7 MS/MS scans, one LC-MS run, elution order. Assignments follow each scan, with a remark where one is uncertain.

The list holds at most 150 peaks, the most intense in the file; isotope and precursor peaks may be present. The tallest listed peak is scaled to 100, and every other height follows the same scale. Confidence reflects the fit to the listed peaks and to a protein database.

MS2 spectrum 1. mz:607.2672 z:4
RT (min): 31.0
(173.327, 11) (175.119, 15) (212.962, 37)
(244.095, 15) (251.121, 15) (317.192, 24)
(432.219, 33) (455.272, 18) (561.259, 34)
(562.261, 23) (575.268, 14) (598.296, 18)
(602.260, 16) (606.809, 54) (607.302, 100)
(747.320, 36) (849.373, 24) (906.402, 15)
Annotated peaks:
| m/z | ion |
|---|---|
| 175.119 | y1 +R |
| 317.192 | y3 +AA |
| 432.219 | y4 +D |
| 561.259 | y5 +E |
| 747.320 | y7 +DA |
| 602.260 | y12++ |
| 849.373 | b9 |
| 906.402 | b10 +G |
| 562.261 | y5 M+1 |
Hits:
1) EPGPQGPGEGADAGPSSGQDAEDAAR with an M+3 precursor (90%)
Elemental formula: C96H147N31O43; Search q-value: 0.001; Order not fixed by the main ion series: E1-E9, A11-G14, P15-Q19, D20-A21

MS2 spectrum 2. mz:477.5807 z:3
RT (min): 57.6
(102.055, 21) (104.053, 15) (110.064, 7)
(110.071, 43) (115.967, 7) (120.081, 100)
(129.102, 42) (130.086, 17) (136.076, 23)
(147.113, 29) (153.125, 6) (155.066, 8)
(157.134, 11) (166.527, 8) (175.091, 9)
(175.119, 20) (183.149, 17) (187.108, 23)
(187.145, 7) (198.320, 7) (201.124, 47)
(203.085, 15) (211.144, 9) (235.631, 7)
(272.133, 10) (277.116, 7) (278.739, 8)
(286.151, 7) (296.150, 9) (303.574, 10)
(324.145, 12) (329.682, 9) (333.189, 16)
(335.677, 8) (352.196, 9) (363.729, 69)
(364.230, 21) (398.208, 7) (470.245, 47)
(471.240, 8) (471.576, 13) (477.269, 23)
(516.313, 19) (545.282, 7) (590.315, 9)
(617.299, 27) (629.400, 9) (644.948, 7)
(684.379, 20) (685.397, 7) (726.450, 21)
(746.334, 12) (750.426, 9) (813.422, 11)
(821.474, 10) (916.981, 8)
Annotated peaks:
| m/z | ion |
|---|---|
| 147.113 | y1 +K |
| 333.189 | y2 +W |
| 235.631 | y3++ +H |
| 684.379 | y5 +TL |
| 813.422 | y6 +E |
| 272.133 | b2 +DR |
| 470.245 | b4 +PT |
| 617.299 | b5 +F |
| 746.334 | b6 +E |
| 129.102 | y1-H2O |
| 130.086 | y1-NH3 |
| 398.208 | y6-H2O++ |
| 471.240 | precursor-H2O+++ |
| 471.576 | precursor-NH3+++ |
| 352.196 | TLH internal |
| 102.055 | imm. E |
| 110.071 | imm. H |
| 120.081 | imm. F |
Hits:
1) DRPTFETLHWK with an M+1 precursor (99%)
Elemental formula: C66H96N18O18; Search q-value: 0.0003; Order not fixed by the main ion series: D1-R2, P3-T4, T7-L8

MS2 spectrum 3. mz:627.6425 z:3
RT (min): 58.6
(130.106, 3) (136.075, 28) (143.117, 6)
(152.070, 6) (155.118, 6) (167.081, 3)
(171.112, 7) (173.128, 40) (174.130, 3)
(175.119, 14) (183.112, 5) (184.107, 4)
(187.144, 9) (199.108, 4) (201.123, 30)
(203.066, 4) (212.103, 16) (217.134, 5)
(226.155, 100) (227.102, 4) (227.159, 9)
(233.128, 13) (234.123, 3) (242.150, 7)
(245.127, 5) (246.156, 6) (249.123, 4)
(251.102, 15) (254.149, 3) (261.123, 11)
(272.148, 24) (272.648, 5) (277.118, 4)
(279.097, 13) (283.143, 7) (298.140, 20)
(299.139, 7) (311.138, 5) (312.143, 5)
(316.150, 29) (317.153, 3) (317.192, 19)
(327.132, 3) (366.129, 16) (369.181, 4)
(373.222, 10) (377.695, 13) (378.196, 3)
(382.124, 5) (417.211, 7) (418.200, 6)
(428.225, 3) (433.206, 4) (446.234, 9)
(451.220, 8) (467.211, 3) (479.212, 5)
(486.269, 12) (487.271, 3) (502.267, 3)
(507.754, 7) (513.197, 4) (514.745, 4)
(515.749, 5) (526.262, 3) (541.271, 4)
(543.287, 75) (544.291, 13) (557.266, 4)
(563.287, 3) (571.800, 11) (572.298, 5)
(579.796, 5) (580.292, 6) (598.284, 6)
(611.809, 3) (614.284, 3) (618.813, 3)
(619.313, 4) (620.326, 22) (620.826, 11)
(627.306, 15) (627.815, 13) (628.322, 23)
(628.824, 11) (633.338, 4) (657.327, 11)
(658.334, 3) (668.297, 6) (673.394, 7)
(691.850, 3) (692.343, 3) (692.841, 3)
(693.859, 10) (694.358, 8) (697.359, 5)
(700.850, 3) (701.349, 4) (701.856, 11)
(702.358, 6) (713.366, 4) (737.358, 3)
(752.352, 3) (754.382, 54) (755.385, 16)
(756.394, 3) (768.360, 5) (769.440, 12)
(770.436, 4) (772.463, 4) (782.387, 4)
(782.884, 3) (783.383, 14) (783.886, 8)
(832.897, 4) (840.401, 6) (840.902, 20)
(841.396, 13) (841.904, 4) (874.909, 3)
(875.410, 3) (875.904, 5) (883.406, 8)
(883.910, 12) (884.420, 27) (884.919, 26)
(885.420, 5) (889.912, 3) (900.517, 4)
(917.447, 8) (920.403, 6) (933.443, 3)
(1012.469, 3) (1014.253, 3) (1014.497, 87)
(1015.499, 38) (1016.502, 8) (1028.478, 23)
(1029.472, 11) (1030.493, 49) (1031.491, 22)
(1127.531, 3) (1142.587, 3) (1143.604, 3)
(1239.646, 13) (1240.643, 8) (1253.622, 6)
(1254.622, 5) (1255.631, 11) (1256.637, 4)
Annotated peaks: none
Hits: no peptide assigned

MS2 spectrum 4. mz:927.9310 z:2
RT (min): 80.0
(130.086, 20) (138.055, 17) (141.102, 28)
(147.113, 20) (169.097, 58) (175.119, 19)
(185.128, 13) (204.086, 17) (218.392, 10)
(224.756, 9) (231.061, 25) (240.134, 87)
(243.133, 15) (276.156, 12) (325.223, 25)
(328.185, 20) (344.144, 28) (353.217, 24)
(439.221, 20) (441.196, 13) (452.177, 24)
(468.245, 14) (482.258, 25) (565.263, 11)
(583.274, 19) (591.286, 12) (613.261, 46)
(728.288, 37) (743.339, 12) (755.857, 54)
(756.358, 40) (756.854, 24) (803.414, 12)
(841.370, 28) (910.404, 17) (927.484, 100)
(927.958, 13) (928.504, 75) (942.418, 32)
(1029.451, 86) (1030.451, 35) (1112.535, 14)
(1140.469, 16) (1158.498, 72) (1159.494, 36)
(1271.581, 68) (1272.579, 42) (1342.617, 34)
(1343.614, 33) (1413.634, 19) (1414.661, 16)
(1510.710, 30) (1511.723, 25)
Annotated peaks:
| m/z | ion |
|---|---|
| 147.113 | y1 +K |
| 276.156 | y2 +E |
| 439.221 | y3 +Y |
| 613.261 | y4 +C(+71.04) |
| 728.288 | y5 +D |
| 841.370 | y6 +I |
| 942.418 | y7 +T |
| 1029.451 | y8 +S |
| 1158.498 | y9 +E |
| 1271.581 | y10 +L |
| 1342.617 | y11 +A |
| 1413.634 | y12 +A |
| 1510.710 | y13 +P |
| 755.857 | y13++ |
| 231.061 | b2 +DD |
| 344.144 | b3 +L |
| 441.196 | b4 +P |
| 583.274 | b6 +AA |
| 130.086 | y1-NH3 |
| 1140.469 | y9-H2O |
| 565.263 | b6-H2O |
| 141.102 | PA-CO internal |
| 169.097 | PA internal |
| 185.128 | AL internal |
| 240.134 | PAA internal |
| 243.133 | LE internal |
| 353.217 | LPAA internal |
| 482.258 | PAALE internal |
| 756.358 | y13++ M+1 |
| 756.854 | y13++ M+2 |
| 1030.451 | y8 M+1 |
| 1159.494 | y9 M+1 |
| 1272.579 | y10 M+1 |
| 1343.614 | y11 M+1 |
| 1511.723 | y13 M+1 |
Hits:
1) DDLPAALESTIDC(+71.04)YEK with an M+1 precursor (99%)
Elemental formula: C79H124N18O31S; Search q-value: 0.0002; Order not fixed by the main ion series: none

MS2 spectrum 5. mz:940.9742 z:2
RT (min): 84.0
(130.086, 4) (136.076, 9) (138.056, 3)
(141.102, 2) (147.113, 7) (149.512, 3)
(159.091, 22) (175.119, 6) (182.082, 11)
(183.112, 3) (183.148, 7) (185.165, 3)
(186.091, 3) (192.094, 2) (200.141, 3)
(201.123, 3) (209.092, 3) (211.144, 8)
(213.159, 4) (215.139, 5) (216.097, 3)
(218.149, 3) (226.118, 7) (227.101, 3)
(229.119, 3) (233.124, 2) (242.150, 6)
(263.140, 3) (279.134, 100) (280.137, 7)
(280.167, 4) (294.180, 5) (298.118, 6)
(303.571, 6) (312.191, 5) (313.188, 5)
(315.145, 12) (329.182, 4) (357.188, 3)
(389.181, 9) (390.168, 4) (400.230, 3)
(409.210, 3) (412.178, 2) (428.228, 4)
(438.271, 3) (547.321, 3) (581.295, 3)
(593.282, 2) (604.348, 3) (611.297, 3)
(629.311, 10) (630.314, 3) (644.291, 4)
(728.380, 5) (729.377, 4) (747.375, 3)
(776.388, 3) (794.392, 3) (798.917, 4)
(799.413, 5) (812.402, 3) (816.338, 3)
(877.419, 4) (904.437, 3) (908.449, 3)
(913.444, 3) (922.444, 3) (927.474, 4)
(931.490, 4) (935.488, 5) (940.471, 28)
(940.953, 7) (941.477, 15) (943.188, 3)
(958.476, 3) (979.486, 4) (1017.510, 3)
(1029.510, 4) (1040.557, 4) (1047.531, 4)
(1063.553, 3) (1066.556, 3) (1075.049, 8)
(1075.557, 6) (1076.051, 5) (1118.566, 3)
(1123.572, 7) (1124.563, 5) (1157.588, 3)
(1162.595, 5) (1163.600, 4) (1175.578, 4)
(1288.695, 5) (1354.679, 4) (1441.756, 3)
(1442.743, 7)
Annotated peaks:
| m/z | ion |
|---|---|
| 182.082 | y1 +Y |
| 279.134 | y2 +P |
| 593.282 | y4 +WQ |
| 877.419 | b8 |
| 1047.531 | b10 +VA |
| 1118.566 | b11 +A |
| 1175.578 | b12 +G |
| 1288.695 | b13 +L |
| 389.181 | y3-H2O |
| 390.168 | y3-NH3 |
| 958.476 | b9-H2O |
| 1029.510 | b10-H2O |
| 1157.588 | b12-H2O |
| 242.150 | VAA internal |
| 294.180 | TPL-H2O internal |
| 312.191 | TPL internal |
| 313.188 | AAGL internal |
| 428.228 | LWQ internal |
| 629.311 | PLTTTD internal |
| 136.076 | imm. Y |
| 159.091 | imm. W |
| 280.137 | y2 M+1 |
| 630.314 | PLTTTD internal M+1 |
Hits:
1) FTPLTTTDVAAGLWQPY (80%)
2) something unlisted (20%)

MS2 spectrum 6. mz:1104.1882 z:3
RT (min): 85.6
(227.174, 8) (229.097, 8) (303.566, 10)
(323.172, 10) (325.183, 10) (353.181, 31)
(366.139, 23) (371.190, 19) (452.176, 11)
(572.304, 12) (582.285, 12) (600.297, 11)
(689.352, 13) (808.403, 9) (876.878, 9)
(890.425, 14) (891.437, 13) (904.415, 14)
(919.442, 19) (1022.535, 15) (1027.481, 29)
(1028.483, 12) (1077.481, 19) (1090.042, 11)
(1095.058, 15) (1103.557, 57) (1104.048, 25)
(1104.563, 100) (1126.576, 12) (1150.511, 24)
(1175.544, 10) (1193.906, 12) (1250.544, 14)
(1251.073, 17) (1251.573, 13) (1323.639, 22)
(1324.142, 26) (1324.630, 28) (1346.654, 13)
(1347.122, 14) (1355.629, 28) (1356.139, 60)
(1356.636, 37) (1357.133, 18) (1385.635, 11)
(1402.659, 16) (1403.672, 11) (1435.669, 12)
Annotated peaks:
| m/z | ion |
|---|---|
| 353.181 | y7++ |
| 890.425 | y9 +GQ |
| 1027.481 | y10 +H |
| 1126.576 | y11 +V |
| 1077.481 | y20++ |
| 1251.073 | y23++ +SLF |
| 1356.139 | y25++ +PL |
| 371.190 | b3 +ELQ |
| 600.297 | b6 +AGT |
| 1355.629 | y13-NH3 |
| 1324.142 | y25-CH4SO++ |
| 1347.122 | y25-H2O++ |
| 582.285 | b6-H2O |
| 572.304 | a6 |
| 1028.483 | y10 M+1 |
| 1251.573 | y23++ M+1 |
| 1356.636 | y25++ M+1 |
| 1357.133 | y25++ M+2 |
Hits:
1) ELQAGTPLSLFGDTYESQ(+0.98)VM(+15.99)VHGQGSSEGLR (70%)
2) something unlisted (30%)

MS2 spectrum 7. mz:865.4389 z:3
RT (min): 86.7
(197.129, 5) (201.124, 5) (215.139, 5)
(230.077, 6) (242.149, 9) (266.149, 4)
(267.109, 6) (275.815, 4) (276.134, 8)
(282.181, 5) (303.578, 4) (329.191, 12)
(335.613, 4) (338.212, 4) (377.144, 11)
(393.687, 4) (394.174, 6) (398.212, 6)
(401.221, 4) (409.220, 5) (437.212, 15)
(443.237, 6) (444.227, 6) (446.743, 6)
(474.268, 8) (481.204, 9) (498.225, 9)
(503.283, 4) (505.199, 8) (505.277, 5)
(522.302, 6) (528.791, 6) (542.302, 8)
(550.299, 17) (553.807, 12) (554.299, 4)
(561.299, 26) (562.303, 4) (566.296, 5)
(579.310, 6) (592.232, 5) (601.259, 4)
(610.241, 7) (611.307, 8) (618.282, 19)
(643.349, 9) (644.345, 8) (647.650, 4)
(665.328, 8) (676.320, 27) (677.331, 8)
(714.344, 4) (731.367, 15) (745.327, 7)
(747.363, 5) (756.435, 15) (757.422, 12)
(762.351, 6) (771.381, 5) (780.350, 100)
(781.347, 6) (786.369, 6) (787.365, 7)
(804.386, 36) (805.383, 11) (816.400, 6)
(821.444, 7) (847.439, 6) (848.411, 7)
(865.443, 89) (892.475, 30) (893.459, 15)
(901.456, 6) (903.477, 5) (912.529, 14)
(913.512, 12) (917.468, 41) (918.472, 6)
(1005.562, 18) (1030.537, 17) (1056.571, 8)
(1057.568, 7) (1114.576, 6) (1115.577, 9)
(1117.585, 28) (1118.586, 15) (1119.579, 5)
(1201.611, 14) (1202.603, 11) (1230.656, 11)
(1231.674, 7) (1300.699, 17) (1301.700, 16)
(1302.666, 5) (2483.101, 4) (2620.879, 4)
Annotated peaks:
| m/z | ion |
|---|---|
| 474.268 | y4 |
| 561.299 | y5 +S |
| 676.320 | y6 +D |
| 804.386 | y7 +Q |
| 917.468 | y8 +L |
| 1030.537 | y9 +L |
| 1117.585 | y10 +S |
| 1230.656 | y11 +L |
| 847.439 | y15++ |
| 230.077 | b2 +ND |
| 377.144 | b3 +F |
| 505.199 | b4 +Q |
| 618.282 | b5 +L |
| 731.367 | b6 +I |
| 786.369 | y7-H2O |
| 787.365 | y7-NH3 |
| 393.687 | y7-H2O++ |
| 550.299 | y10-H2O++ |
| 601.259 | b5-NH3 |
| 714.344 | b6-NH3 |
| 771.381 | b7-NH3 |
| 865.443 | precursor+++ |
| 562.303 | y5 M+1 |
| 805.383 | y7 M+1 |
| 918.472 | y8 M+1 |
| 1118.586 | y10 M+1 |
Hits:
1) NDFQLIGIQDGYLSLLQDSGE(+14.02)VR (85%)
2) something unlisted (15%)
Elemental formula: C114H180N30O39; Mass error: -2.9 ppm; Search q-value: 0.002; Order not fixed by the main ion series: N1-D2, G7-I8, Q9-Y12, G20-R23

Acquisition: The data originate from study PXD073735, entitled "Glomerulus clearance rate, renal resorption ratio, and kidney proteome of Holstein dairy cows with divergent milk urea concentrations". Sampled organism(s): Bos taurus. Recorded for this sample: strain: German Holstein; material: kidney cortex and medulla; medium: total mixed ration, 15% crude protein. Peptides were generated by digestion with trypsin. Mass spectrometer used: Q Exactive HF.